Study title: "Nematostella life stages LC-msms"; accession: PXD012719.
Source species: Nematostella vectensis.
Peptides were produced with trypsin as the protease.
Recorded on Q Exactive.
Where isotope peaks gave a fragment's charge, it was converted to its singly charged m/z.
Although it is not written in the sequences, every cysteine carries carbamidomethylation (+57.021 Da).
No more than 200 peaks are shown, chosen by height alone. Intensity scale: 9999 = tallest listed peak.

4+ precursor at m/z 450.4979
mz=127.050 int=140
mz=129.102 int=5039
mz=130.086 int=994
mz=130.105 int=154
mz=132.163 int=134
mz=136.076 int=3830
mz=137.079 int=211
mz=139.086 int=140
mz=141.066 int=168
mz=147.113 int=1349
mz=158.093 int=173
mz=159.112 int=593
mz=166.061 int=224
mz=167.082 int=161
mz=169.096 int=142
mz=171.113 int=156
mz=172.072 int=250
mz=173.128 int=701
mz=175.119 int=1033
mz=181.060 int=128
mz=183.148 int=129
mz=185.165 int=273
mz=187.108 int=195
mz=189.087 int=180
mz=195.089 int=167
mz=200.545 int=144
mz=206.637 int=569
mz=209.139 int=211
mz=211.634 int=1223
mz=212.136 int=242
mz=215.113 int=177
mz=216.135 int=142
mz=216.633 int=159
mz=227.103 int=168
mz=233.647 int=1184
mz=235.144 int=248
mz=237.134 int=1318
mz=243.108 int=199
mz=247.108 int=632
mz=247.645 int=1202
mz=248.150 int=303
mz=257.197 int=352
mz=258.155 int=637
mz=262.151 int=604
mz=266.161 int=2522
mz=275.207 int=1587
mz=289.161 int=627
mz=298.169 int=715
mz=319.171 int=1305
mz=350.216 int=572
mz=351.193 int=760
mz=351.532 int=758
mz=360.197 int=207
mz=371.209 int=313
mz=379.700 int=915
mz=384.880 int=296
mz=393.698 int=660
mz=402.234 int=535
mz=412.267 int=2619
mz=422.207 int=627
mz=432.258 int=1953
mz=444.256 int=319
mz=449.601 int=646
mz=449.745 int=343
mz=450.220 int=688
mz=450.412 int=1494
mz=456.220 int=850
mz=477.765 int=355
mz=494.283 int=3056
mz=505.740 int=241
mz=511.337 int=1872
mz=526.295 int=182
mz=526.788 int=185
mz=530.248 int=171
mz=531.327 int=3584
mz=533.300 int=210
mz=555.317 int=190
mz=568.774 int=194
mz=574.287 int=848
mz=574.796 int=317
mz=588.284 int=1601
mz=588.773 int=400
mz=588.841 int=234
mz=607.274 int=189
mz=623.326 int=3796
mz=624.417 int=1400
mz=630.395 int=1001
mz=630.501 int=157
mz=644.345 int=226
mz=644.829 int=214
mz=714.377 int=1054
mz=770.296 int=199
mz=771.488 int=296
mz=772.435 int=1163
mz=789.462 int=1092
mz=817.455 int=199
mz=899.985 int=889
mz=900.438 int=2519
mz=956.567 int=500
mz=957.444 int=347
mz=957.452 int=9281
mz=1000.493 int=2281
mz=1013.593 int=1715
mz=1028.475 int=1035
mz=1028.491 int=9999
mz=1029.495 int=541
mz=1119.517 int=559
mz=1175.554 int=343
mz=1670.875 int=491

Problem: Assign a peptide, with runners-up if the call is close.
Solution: {"TRVHEYGGGAFLVHKK": "99%"}

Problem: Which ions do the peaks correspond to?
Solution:
y_1-H2O 129.10
y_1-NH3 130.09
y_1-H2O iso1 130.11
imm Y 136.08
imm Y iso1 137.08
y_1 147.11
internal GGG 172.07
y_3 2+ 206.64
internal VH-CO 209.14
internal VH 237.13
internal GGGA 243.11
b_4 2+ 247.65
y_2-H2O 257.20
b_2 258.16
internal HK 266.16
y_2 275.21
internal LVH 350.22
b_6 2+ 393.70
y_3 412.27
b_7 2+ 422.21
b_4 494.28
b_10-H2O 2+ 505.74
y_4 511.34
b_11 2+ 588.28
b_5 623.33
y_5 624.42
y_12-H2O 2+ 644.35
b_12 2+ 644.83
y_6 771.49
p 2+ 899.99
b_8 900.44
y_9 956.57
b_9 957.45
a_10 1000.49
y_10 1013.59
b_10 1028.49
b_10 iso1 1029.50
b_11 1175.55

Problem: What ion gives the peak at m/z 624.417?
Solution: m/z 624.417, ion y_5, the last 5 residues (LVHKK), charge 1+.